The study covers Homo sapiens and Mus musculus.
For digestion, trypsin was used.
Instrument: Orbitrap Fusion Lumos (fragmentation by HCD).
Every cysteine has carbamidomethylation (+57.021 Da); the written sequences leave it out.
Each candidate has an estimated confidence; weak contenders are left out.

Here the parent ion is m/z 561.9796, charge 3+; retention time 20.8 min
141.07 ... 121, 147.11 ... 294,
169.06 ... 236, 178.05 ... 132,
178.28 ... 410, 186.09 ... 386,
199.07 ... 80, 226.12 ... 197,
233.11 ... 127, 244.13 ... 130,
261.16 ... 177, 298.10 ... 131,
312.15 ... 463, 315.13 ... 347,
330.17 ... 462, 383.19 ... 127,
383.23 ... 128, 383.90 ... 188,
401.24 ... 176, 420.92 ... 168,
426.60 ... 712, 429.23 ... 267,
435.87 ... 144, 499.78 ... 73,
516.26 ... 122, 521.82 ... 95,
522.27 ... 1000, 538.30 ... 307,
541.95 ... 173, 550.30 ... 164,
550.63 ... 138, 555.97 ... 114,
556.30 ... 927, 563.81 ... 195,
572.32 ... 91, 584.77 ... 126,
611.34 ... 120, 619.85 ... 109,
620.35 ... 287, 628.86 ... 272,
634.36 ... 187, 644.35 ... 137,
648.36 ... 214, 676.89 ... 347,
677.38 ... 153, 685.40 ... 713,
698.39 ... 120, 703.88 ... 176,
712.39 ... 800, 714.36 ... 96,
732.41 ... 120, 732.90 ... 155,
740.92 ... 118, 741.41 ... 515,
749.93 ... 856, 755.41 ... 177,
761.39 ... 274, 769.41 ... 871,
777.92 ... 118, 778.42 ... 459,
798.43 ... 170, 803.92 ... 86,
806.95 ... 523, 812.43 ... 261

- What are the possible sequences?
  ANELLQRSRQVQNK 0.99

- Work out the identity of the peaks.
  prec-NH3+++ at 556.30 | b13++ at 769.41 | y12++ at 749.93 | b12++ at 712.39 | y11++ at 685.40 | y13++ at 806.95 | y12-NH3++ at 741.41 | b2+ at 186.09 | b3+ at 315.13 | y11-NH3++ at 676.89 | y13+++ at 538.30 | y1+ at 147.11 | y10-NH3++ at 620.35 | y10++ at 628.86 | b2-NH3+ at 169.06 | b11++ at 648.36 | y9-NH3++ at 563.81 | y2+ at 261.16 | y6-NH3+ at 755.41 | b12-NH3++ at 703.88 | y13-NH3++ at 798.43 | b3-NH3+ at 298.10 | y2-NH3+ at 244.13 | y12-H2O++ at 740.92 | prec-H2O+++ at 555.97 | y10-H2O++ at 619.85 | y9++ at 572.32 | y8-NH3++ at 499.78